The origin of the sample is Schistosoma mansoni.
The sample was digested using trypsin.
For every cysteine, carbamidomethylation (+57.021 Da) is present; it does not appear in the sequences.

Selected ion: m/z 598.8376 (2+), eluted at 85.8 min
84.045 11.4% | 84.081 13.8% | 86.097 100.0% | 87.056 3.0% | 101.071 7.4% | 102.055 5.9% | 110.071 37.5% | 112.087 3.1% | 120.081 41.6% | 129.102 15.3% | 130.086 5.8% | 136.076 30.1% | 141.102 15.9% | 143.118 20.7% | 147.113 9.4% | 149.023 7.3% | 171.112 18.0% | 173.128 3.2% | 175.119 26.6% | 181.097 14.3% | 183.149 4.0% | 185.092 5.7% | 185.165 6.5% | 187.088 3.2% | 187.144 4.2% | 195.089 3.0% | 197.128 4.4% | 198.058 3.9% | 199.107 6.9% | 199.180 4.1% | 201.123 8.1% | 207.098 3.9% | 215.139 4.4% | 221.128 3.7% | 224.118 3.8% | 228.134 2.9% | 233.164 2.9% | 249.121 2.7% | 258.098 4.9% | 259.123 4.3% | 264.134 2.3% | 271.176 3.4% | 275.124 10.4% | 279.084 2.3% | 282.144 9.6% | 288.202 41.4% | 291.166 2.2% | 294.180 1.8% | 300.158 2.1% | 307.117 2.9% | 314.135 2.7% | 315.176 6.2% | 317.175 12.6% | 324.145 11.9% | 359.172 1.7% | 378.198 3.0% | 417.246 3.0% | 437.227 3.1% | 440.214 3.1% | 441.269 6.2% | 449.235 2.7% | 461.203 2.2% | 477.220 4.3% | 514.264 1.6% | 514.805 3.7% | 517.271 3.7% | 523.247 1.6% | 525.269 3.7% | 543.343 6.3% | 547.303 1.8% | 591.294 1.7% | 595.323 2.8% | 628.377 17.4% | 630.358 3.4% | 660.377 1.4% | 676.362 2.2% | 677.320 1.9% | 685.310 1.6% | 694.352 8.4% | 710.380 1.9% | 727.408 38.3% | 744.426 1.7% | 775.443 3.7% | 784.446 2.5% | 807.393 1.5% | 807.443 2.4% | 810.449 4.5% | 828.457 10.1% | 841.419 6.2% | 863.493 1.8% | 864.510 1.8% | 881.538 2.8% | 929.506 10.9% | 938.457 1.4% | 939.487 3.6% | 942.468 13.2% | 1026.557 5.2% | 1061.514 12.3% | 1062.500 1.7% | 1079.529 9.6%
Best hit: GLPTTPINDLR (very high, 99%)
Modifications: none | Error: +3.8 ppm | Backbone bonds with an ion: 8 of 10 | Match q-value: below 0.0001 | Order taken from the database: G1-L2, N8-D9
Assignments: 86.097 immonium L/I, 87.056 immonium N, 112.087 immonium R-NH3, 143.118 a2, 171.112 b2, 175.119 y1, 271.176 y2-NH3, 288.202 y2, 440.214 int(PIND), 517.271 y4, 630.358 y5, 710.380 y6-NH3, 727.408 y6, 810.449 y7-H2O, 828.457 y7, 929.506 y8, 1026.557 y9